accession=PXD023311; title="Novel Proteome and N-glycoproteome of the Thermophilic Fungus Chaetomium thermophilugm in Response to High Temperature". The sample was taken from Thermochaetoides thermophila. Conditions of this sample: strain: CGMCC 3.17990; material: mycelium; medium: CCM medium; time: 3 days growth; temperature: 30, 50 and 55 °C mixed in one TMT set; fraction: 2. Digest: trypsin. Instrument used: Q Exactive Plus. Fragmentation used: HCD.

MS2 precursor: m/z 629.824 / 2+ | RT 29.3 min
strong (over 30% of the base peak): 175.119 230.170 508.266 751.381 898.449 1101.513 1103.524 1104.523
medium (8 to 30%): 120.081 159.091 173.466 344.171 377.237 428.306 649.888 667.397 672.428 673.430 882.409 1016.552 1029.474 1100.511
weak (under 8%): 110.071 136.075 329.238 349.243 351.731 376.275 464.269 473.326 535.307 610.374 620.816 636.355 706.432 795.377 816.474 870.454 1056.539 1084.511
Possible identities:
1) (tmt)-FSATDFWR: confident, 99%
Mods: a TMT 6/10/11-plex tag on the N-terminus | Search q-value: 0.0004 | Source protein: Coenzyme A synthetase-like protein (CTHT_0063670, G0SEG5) | Protein positions: 238-245 | Order not fixed by the main ion series: none
Labelled peaks:
| m/z | ion |
|---|---|
| 751.381 | b5 |
| 508.266 | y3 |
| 898.449 | b6 |
| 175.119 | y1 |
| 230.170 | cleaved tag |
| 159.091 | Imm-W |
| 882.409 | y7 |
| 120.081 | Imm-F |
| 344.171 | y2-NH3 |
| 377.237 | b1 |
| 620.816 | precursor-H2O 2+ |
| 636.355 | b4 |
| 870.454 | a6 |
| 464.269 | b2 |
| 349.243 | a1 |
| 535.307 | b3 |
| 795.377 | y6 |